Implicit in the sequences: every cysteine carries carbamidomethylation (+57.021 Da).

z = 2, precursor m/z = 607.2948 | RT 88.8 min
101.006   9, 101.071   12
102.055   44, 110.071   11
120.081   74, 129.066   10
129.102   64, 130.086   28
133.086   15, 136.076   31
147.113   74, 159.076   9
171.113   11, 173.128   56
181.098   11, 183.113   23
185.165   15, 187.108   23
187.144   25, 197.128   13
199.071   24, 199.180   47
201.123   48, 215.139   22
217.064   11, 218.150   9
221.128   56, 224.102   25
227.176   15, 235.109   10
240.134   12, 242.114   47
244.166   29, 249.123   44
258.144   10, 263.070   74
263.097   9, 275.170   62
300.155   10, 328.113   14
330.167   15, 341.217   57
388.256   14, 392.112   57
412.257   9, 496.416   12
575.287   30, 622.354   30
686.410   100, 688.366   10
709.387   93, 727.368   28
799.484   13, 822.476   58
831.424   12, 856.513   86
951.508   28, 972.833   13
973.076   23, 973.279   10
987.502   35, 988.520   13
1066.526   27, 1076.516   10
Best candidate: M(+15.99)DELSSFIGAK (confidence 99%)
Modifications: oxidation on M1 | Formula: C52H84N12O19S | Protein's organism: Homo sapiens | Observed mass: 1212.575 Da | Stretches of unproven order: M1-D2, S6-F7
Fragment assignments: y1 at 147.113; y2 at 218.150; y3 at 275.170; y4 at 388.256; y6 at 622.354; y7 at 709.387; y8 at 822.476; y9 at 951.508; b2 at 263.070; b3 at 392.112; y1-H2O at 129.102; y1-NH3 at 130.086; y2-NH3 at 201.123; y3-NH3 at 258.144; b2-CH4SO at 199.071; b3-CH4SO at 328.113; internal ELS at 330.167; E immonium at 102.055; F immonium at 120.081

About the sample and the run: Sampled organism(s): Homo sapiens. Experimental condition: method: Q Exactive, LC-MS/MS. Fragmentation was carried out by HCD.